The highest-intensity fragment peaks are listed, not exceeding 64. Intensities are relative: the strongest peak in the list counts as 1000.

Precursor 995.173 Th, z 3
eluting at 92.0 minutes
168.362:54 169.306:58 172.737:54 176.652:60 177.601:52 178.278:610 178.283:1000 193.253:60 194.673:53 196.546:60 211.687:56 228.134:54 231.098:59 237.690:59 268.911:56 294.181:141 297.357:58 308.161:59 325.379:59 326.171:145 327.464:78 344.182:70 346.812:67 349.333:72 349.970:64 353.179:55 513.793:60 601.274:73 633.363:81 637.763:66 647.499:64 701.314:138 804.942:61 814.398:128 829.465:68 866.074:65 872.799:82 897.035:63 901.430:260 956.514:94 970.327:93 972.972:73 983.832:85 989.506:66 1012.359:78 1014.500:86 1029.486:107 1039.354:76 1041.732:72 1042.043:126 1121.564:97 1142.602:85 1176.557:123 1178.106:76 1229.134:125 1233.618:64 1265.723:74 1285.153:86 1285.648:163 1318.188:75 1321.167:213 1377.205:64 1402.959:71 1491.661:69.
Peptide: ETIANTLGRPLVLNDEAFQSIEDYFK
Est. probability: 90%
Modifications: none
Chemical formula: C134H207N33O44
Monoisotopic mass: 2982.4975 Da
Share of listed intensity explained: 31%
Cleavages seen: 12 of 25
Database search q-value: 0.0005
Source protein: Putative competence-damage inducible protein (cinA, P46323)
Peaks accounted for: 294.181 y2 | 701.314 y5 | 814.398 y6 | 901.430 y7 | 1029.486 y8 | 1176.557 y9 | 1491.661 y12 | 1014.500 y17++ | 1285.153 y22++ | 1377.205 y24++ | 231.098 b2 | 344.182 b3 | 956.514 b9 | 1265.723 b12 | 633.363 b12++ | 1042.043 b19++ | 326.171 b3-H2O | 989.506 precursor-NH3+++ | 1285.648 y22++ isotope

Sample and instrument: Sample origin: Bacillus subtilis subsp. subtilis str. 168. Experimental condition: strain: 168; material: cells, soluble proteome; treatment: in-cell crosslinking with DSSO; extract: crosslinked peptides enriched by cation exchange and size exclusion chromatography. Proteins were cut into peptides with trypsin. The peptides were measured on Orbitrap Fusion Lumos.